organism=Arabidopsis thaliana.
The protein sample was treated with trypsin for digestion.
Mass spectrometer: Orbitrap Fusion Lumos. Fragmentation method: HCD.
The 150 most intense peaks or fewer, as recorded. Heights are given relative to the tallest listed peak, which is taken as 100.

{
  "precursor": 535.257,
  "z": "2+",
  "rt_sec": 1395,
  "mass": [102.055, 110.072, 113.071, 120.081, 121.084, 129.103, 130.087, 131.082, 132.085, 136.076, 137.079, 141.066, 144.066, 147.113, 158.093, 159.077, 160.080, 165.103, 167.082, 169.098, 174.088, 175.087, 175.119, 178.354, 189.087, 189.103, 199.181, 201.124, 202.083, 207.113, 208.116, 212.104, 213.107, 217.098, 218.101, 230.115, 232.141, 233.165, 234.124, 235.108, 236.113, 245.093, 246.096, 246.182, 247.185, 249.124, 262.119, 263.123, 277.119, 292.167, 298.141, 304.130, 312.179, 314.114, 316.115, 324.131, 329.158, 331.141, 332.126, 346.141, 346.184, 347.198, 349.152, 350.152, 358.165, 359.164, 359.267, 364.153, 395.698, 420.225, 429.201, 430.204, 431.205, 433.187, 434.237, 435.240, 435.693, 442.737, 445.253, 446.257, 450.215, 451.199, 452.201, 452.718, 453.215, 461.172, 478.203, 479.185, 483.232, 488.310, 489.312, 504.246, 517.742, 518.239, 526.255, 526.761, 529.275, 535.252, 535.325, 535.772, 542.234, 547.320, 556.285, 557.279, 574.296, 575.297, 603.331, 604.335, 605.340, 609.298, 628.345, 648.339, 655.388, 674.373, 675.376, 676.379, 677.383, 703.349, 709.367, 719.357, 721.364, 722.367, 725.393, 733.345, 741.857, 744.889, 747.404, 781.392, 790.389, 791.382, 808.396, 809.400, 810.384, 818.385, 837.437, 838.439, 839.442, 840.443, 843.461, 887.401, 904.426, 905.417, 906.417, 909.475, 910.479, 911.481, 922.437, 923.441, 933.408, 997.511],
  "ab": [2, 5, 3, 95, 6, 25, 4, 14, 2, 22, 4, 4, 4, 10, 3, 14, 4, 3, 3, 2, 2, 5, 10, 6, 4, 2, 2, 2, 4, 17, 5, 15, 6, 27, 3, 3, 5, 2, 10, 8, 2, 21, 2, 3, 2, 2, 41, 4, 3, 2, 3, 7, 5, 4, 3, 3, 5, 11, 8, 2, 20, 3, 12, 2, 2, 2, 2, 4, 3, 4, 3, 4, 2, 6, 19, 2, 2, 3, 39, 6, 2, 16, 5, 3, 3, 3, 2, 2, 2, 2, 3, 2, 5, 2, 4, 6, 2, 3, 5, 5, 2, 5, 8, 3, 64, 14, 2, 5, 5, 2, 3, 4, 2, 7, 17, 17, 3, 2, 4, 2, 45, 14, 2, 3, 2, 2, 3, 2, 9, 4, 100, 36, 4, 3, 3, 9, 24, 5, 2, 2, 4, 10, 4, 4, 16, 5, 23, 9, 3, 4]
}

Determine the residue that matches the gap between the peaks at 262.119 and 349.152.
That is a gap of 87.033, so it matches serine (S) (residue mass 87.032).

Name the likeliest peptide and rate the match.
{"FNSFEVNGR": "secure"}

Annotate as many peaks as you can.
102.055 -> immonium E | 120.081 -> immonium F | 121.084 -> immonium F isotope | 158.093 -> y1-NH3+ | 174.088 -> int(NS-CO) | 175.119 -> y1+ | 202.083 -> int(NS) | 207.113 -> int(SF-CO) | 208.116 -> int(SF-CO) isotope | 217.098 -> int(SF-H2O) | 218.101 -> int(SF-H2O) isotope | 232.141 -> y2+ | 234.124 -> a2+ | 235.108 -> int(SF) | 236.113 -> int(SF) isotope | 245.093 -> b2-NH3+ | 246.096 -> b2-NH3+ isotope | 249.124 -> int(FE-CO) | 262.119 -> b2+ | 263.123 -> b2+ isotope | 277.119 -> int(FE) | 329.158 -> y3-NH3+ | 331.141 -> b3-H2O+ | 332.126 -> b3-NH3+ | 346.141 -> int(SFE-H2O) | 346.184 -> y3+ | 349.152 -> b3+ | 350.152 -> b3+ isotope | 364.153 -> int(SFE) | 395.698 -> y7-H2O++ | 445.253 -> y4+ | 446.257 -> y4+ isotope | 452.718 -> y8-H2O++ | 453.215 -> y8-H2O++ isotope | 526.255 -> p-H2O++ | 556.285 -> y5-H2O+ | 574.296 -> y5+ | 575.297 -> y5+ isotope | 703.349 -> y6-H2O+ | 721.364 -> y6+ | 722.367 -> y6+ isotope | 790.389 -> y7-H2O+ | 808.396 -> y7+ | 809.400 -> y7+ isotope | 904.426 -> y8-H2O+ | 905.417 -> y8-NH3+ | 906.417 -> y8-NH3+ isotope | 922.437 -> y8+ | 923.441 -> y8+ isotope

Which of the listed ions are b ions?
b2 and b3.

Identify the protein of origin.
RNA-binding protein CP31B, chloroplastic (CP31B, Q9FGS0), residues 174 to 182 (shared; other genes: 1).

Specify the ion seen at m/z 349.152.
The ion b3+ accounts for m/z 349.152: the first 3 residues (FNS), charge 1+.

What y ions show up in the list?
y1, y2, y3, y4, y5, y6, y7 and y8.